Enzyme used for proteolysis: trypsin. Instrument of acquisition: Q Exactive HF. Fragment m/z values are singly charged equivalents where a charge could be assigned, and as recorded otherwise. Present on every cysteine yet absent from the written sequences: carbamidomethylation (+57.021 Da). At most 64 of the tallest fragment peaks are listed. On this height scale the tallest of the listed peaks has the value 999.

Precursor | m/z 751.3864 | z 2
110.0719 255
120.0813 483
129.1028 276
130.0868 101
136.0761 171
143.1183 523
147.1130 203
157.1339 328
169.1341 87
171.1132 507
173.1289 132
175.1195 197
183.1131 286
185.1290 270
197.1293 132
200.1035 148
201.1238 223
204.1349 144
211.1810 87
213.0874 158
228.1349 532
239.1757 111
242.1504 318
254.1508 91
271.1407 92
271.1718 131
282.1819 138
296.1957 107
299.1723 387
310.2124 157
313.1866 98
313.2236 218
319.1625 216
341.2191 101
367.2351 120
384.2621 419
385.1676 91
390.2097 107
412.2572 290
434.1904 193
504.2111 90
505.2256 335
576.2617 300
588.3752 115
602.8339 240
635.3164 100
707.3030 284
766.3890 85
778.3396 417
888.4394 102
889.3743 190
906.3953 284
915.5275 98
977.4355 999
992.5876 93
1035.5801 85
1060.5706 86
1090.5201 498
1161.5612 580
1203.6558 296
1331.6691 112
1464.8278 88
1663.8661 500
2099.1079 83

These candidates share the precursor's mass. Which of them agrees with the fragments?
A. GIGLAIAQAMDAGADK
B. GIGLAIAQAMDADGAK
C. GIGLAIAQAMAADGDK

Pick C, GIGLAIAQAMAADGDK. Matched b and y ions by option: 13 for A, 13 for B and 16 for C.

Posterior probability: 99%
Ions assigned:
  129.1028 y1-H2O
  130.0868 y1-NH3
  143.1183 a2
  147.1130 y1
  157.1339 internal-LA-CO
  171.1132 b2
  185.1290 internal-LA
  200.1035 internal-AQ
  228.1349 b3
  242.1504 internal-GLA
  271.1407 internal-AQA
  313.1866 internal-IAQ
  313.2236 a4
  319.1625 y3
  341.2191 b4
  384.2621 a5
  412.2572 b5
  434.1904 y4
  505.2256 y5
  576.2617 y6
  707.3030 y7
  778.3396 y8
  889.3743 y9-NH3
  906.3953 y9
  977.4355 y10
  1090.5201 y11
  1161.5612 y12
  1331.6691 y14